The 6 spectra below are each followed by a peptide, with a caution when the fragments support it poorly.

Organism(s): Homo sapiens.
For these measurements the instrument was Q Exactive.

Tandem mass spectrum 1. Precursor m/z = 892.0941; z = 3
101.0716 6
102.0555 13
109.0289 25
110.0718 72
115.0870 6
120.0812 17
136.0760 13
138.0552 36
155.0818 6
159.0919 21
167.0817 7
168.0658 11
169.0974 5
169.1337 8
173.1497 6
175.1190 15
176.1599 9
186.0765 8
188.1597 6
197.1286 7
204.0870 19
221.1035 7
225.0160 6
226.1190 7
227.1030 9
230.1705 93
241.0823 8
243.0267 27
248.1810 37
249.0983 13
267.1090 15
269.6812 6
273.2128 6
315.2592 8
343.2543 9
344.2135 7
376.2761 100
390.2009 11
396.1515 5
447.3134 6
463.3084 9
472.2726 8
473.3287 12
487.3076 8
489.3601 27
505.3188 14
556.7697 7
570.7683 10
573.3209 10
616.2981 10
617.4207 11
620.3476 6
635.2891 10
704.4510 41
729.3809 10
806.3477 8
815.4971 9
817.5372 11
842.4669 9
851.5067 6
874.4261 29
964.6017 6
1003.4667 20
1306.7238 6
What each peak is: no ion series assigned
Best match: no confident match

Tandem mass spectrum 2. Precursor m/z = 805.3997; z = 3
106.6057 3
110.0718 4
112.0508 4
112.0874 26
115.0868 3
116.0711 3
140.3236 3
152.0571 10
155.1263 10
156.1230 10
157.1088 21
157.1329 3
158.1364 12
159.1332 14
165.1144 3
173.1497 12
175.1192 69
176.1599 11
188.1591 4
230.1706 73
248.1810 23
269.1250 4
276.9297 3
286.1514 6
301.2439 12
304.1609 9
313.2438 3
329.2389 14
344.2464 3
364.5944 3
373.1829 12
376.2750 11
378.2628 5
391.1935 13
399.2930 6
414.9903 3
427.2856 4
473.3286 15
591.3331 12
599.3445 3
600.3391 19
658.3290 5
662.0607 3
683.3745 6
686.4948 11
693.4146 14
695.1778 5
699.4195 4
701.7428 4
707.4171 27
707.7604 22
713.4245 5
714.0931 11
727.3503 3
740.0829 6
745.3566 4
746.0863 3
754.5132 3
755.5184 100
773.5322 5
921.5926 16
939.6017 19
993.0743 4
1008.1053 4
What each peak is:
  175.12 y1
  304.16 y2
  329.24 b1
  686.49 b2
  157.11 y1-H2O
  286.15 y2-H2O
  373.18 y3-H3PO4
  658.33 y5-H3PO4
  745.36 y6-H3PO4
  600.34 y8-H3PO4 2+
  755.52 b3-H3PO4
  378.26 b3-H3PO4 2+
  301.24 a1
  112.09 imm(R-NH3)
  230.17 intact tag
Best match: (+229.16)-VK(+229.16)S(+79.97)PS(+79.97)PK(+229.16)SERS(+79.97)ER, 75% / (+229.16)-VK(+229.16)S(+79.97)PS(+79.97)PK(+229.16)S(+79.97)ERSER, 20%

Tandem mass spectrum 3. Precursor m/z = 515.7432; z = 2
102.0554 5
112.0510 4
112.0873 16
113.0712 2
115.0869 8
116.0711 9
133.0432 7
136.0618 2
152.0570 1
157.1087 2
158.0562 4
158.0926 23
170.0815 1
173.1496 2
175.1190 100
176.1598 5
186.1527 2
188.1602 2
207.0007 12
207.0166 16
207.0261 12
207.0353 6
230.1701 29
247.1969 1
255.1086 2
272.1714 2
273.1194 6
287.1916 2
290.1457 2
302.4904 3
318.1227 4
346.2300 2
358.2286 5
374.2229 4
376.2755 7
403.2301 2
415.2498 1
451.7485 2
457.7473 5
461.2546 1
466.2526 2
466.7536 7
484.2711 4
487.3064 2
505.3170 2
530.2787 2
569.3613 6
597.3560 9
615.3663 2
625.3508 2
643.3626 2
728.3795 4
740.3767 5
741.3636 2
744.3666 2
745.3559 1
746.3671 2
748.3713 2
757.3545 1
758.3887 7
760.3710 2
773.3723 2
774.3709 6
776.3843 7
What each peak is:
  175.12 y1
  290.15 y2
  403.23 y3
  287.19 b1
  374.22 b2
  461.25 b3
  157.11 y1-H2O
  158.09 y1-NH3
  273.12 y2-NH3
  530.28 b4-H3PO4
  643.36 b5-H3PO4
  758.39 b6-H3PO4
  346.23 a2
  466.75 p-H3PO4 2+
  112.09 imm(R-NH3)
  230.17 intact tag
Best match: (+229.16)-GSSS(+79.97)LDR, 90% / (+229.16)-GSS(+79.97)SLDR, 10%

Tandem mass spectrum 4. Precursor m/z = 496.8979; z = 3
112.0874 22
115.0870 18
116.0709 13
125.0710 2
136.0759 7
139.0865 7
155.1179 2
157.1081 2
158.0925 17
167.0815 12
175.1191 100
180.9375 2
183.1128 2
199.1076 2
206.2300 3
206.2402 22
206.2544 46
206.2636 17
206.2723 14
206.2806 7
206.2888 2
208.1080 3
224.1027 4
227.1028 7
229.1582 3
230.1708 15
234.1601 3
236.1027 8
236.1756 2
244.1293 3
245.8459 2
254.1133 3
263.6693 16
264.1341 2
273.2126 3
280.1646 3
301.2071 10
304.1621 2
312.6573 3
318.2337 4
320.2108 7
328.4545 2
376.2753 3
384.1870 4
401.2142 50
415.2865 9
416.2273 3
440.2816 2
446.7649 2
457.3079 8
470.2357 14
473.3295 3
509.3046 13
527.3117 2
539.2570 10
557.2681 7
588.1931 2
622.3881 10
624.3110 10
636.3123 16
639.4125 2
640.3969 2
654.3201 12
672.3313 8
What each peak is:
  175.12 y1
  304.16 y2
  401.21 y3
  301.21 b1
  457.31 b2
  229.16 b2 2+
  624.31 b3
  312.66 b3 2+
  157.11 y1-H2O
  158.09 y1-NH3
  384.19 y3-NH3
  470.24 y4-H3PO4
  557.27 y5-H3PO4
  654.32 y6-H3PO4
  440.28 b2-NH3
  263.67 b3-H3PO4 2+
  639.41 b4-H3PO4
  320.21 b4-H3PO4 2+
  273.21 a1
  199.11 internal PE-CO
  227.10 internal PE
  112.09 imm(R-NH3)
  230.17 intact tag
Best match: (+229.16)-ARS(+79.97)LPSS(+79.97)PER, 98%

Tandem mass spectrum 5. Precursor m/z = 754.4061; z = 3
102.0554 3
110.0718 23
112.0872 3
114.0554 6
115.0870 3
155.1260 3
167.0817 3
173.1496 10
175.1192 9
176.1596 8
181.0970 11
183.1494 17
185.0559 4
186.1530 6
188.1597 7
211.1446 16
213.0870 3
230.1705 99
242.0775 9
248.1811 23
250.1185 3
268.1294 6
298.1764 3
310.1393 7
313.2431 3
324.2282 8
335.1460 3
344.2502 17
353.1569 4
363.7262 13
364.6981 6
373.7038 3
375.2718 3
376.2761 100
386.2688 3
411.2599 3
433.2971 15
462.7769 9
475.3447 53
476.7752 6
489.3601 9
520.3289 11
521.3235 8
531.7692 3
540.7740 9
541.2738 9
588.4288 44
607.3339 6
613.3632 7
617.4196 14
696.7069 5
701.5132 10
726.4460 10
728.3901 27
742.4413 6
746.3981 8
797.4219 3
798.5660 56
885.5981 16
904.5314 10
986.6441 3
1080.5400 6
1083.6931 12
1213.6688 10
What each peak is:
  376.28 y1
  475.34 y2
  588.43 y3
  701.51 y4
  798.57 y5
  885.60 y6
  986.64 y7
  1083.69 y8
  386.27 b1
  613.36 b4-H3PO4
  728.39 b5-H3PO4
  364.70 b5-H3PO4 2+
  1080.54 b8-H3PO4
  540.77 b8-H3PO4 2+
  183.15 internal PL-CO
  211.14 internal PL
  298.18 internal SPL
  324.23 internal PLL
  335.15 internal HTN-H2O
  353.16 internal HTN
  411.26 internal SPLL
  110.07 imm(H)
  112.09 imm(R-NH3)
  230.17 intact tag
  541.27 b8-H3PO4 2+ iso1
Best match: (+229.16)-RTGS(+79.97)DHTNPTSPLLVK(+229.16), 45% / (+229.16)-RTGSDHT(+79.97)NPTSPLLVK(+229.16), 35% / (+229.16)-RT(+79.97)GSDHTNPTSPLLVK(+229.16), 15%

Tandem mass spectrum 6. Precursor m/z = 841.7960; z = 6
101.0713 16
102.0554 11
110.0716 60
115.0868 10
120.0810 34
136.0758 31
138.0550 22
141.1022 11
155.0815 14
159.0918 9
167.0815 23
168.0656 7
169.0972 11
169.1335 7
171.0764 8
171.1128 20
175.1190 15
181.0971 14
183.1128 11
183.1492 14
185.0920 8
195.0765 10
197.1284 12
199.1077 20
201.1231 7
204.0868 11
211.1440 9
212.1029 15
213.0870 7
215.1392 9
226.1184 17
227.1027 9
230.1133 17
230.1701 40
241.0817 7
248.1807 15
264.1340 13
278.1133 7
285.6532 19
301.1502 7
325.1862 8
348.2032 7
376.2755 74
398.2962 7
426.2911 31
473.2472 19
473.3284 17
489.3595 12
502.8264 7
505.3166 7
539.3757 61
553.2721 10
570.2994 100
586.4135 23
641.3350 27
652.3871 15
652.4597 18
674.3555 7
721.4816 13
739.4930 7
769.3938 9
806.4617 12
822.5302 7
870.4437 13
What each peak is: no ion series assigned
Best match: unknown